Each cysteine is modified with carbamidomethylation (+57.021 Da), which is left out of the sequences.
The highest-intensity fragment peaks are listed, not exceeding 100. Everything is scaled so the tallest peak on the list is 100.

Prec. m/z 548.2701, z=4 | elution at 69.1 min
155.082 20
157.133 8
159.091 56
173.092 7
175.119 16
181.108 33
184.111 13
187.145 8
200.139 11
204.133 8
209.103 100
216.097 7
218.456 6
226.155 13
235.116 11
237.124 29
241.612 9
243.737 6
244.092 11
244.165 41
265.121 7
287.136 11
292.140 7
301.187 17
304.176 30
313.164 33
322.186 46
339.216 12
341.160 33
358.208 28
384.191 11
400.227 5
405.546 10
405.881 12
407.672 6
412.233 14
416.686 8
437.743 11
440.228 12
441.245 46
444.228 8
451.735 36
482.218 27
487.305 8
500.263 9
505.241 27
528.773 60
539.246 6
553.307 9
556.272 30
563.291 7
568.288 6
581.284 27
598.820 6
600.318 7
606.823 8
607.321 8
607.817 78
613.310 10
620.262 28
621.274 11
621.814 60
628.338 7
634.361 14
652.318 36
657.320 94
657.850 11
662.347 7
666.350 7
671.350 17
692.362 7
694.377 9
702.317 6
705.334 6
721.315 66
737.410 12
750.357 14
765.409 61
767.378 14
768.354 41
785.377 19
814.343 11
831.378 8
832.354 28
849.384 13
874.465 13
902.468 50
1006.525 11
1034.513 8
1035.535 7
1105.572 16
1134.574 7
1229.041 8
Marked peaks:
- 244.165: y2 +PK
- 301.187: y3 +G
- 358.208: y4 +G
- 505.241: y5 +M(ox)
- 620.262: y6 +D
- 721.315: y7 +T
- 849.384: y8 +Q
- 209.103: b2 +HA
- 322.186: b3 +I
- 482.218: b4 +C
- 241.612: b4^2
- 581.284: b5 +V
- 652.318: b6 +A
- 765.409: b7 +L
- 902.468: b8 +H
- 451.735: b8^2
- 500.263: b9^2 +P
- 528.773: b10^2 +G
- 621.814: b11^2 +W
- 671.350: b12^2 +V
- 226.155: y2-H2O
- 441.245: y5-CH4SO
- 556.272: y6-CH4SO
- 657.320: y7-CH4SO
- 785.377: y8-CH4SO
- 831.378: y8-H2O
- 832.354: y8-NH3
- 304.176: b3-H2O
- 662.347: b12-H2O^2
- 181.108: a2
- 737.410: a7
- 874.465: a8
- 155.082: internal PG
- 235.116: internal HP
- 292.140: internal HPG
- 341.160: internal PGW
- 440.228: internal PGWV
- 444.228: internal AICV
- 568.288: internal PGWVQ
- 159.091: imm. W
Top hit: HAICVALHPGWVQTDM(ox)GGPK [99%]
Bonds covered: 17 of 19 | Order not fixed by the main ion series: H1-A2, P19-K20

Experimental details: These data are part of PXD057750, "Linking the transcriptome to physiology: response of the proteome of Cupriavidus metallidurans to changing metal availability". The specimen is from Cupriavidus metallidurans CH34. Sample conditions: medium: Tris-buffered mineral salt medium with sodium gluconate. The protein sample was treated with trypsin for digestion. Note that the data were acquired on Orbitrap Exploris 480 with HCD fragmentation.